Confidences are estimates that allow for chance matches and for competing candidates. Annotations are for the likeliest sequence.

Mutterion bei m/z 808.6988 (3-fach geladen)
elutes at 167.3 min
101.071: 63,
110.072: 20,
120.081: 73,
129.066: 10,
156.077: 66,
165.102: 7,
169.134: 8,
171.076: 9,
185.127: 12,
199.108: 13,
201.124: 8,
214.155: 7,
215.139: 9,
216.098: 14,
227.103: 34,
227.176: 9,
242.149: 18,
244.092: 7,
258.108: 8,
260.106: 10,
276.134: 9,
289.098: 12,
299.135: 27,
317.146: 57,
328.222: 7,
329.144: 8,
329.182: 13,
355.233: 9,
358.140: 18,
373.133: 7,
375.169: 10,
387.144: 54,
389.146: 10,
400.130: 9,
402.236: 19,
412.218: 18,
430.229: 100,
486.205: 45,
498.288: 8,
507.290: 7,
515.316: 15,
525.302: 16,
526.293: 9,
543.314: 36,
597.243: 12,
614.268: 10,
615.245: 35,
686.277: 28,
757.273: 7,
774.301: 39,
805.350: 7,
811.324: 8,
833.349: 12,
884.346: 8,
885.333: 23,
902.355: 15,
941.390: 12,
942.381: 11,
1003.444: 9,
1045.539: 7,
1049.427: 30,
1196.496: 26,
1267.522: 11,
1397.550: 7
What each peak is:
156.077 y1
387.144 y3
614.268 y5
774.301 y6
902.355 y7
1049.427 y8
1196.496 y9
1267.522 y10
941.390 y15++
317.146 b3
430.229 b4
543.314 b5
597.243 y5-NH3
757.273 y6-NH3
885.333 y7-NH3
884.346 y14-NH3++
171.076 b2-H2O
299.135 b3-H2O
412.218 b4-H2O
525.302 b5-H2O
402.236 a4
515.316 a5
199.108 internal PE-CO
214.155 internal QL-CO
216.098 internal SQ
227.103 internal PE
227.176 internal LI
242.149 internal QL
258.108 internal QE
260.106 internal MQ
276.134 internal FQ
289.098 internal QC[Carbamidomethyl]
329.144 internal QEA
329.182 internal SQL
355.233 internal QLI
358.140 internal PEM
389.146 internal EMQ
615.245 internal PEMQE
686.277 internal PEMQEA
101.071 imm Q
110.072 imm H
120.081 imm F
Peptide matches: {"TSQLIPEMQEAFFQC[Carbamidomethyl]QVC[Carbamidomethyl]AH": "99%"}
Calculated mass: 2423.0708 Da; Precursor mass error: +1.5 ppm; Explained intensity: 82%; Protein match: DNA replication licensing factor MCM4 (MCM4, P33991); Stretches of unproven order: T1-Q3, P6-E10, Q16-V17, C18-A19

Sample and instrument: Source species: Homo sapiens. The sample: material: formalin-fixed paraffin-embedded tumor tissue; clinical group: diffuse large B-cell lymphoma; mixed: patient tumor and super-SILAC cell line standard; extract: tryptic peptides, strong anion exchange fractionation. Which fragmentation method? HCD.